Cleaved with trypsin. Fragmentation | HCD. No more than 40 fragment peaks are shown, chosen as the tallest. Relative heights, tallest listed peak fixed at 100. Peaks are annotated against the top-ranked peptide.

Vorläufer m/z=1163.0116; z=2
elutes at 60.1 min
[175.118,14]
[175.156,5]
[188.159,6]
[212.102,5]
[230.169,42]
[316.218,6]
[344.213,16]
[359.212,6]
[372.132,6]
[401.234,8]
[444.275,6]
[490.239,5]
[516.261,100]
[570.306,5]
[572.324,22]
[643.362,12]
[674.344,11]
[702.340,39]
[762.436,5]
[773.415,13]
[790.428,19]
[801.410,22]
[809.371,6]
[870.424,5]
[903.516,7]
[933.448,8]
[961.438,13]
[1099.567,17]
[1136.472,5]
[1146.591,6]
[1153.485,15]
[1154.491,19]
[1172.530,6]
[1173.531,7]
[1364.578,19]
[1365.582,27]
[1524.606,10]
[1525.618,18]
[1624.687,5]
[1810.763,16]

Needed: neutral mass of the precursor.
Neutral mass = 2 × (m/z − 1.00728) = 2324.009 Da.

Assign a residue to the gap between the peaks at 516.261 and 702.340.
Taking the difference yields 186.079, in agreement with tryptophan (W), residue mass 186.079.

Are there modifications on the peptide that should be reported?
Yes - a TMT 6/10/11-plex tag on the N-terminus, carbamidomethylation on C6 and carbamidomethylation on C11.

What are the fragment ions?
175.12 -> y1 +R, 809.37 -> y7, 1153.49 -> y10 +PSC[+57.0215], 1364.58 -> y12 +PN, 1524.61 -> y13 +C[+57.0215], 344.21 -> b1 +[+229.1629]-N, 401.23 -> b2 +G, 516.26 -> b3 +D, 702.34 -> b4 +W, 801.41 -> b5 +V, 961.44 -> b6 +C[+57.0215], 1172.53 -> b8 +PN, 490.24 -> y4-NH3, 316.22 -> a1, 674.34 -> a4, 773.42 -> a5, 933.45 -> a6, 1154.49 -> prec-NH3 2+, 212.10 -> internal-PN, 372.13 -> internal-C[+57.0215]PN, 230.17 -> intact tag, 1173.53 -> b8 M+1, 1365.58 -> y12 M+1, 1525.62 -> y13 M+1

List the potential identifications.
[+229.1629]-NGDWVC[+57.0215]PNPSC[+57.0215]GNMNFAR
Reliability: firm

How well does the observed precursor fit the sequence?
Error in ppm: -0.1 (calculated m/z 1163.0117).

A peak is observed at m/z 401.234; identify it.
The identity of the m/z 401.234 peak is b2: the first 2 residues (NG), charge 1+.